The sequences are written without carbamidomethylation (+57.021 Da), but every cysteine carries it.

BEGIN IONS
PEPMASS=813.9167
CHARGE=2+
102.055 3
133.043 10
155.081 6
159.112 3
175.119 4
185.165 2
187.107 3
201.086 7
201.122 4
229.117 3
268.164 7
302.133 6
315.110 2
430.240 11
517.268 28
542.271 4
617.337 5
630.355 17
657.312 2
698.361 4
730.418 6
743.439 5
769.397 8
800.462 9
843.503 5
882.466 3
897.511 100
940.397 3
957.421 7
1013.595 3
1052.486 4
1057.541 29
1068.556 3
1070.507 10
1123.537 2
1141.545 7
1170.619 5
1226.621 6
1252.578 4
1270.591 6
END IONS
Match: SVDVGTWIAGVGYRF
Certainty: fairly high, 90%
Formula: C76H111N19O21
Monoisotopic mass: 1625.8202 Da
Mass error: -0.8 ppm
Matched intensity: 10%
Bonds covered: 7 of 14
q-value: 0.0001
Taxon: Escherichia coli
Neutral mass: 1625.819 Da
Order not fixed by the main ion series: S1-V2, G5-T6, W7-I8, G10-V11, G12-F15
Fragment annotation: 542.27 = y4 | 698.36 = y6 | 769.40 = y7 | 1068.56 = y9 | 1226.62 = y11 | 187.11 = b2 | 302.13 = b3 | 159.11 = a2

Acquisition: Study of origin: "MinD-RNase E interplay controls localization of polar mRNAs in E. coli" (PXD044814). organism=Escherichia coli. Experimental condition: strain: chi1488 (minicell-producing); material: minicells (cell poles); extract: anti-GFP pull-down of MS2-GFP-bound RNA, on-bead tryptic digest. Peptides were generated by digestion with trypsin. Data were collected on Q Exactive Plus. Charge deconvolution was applied to those fragments whose charge was readable.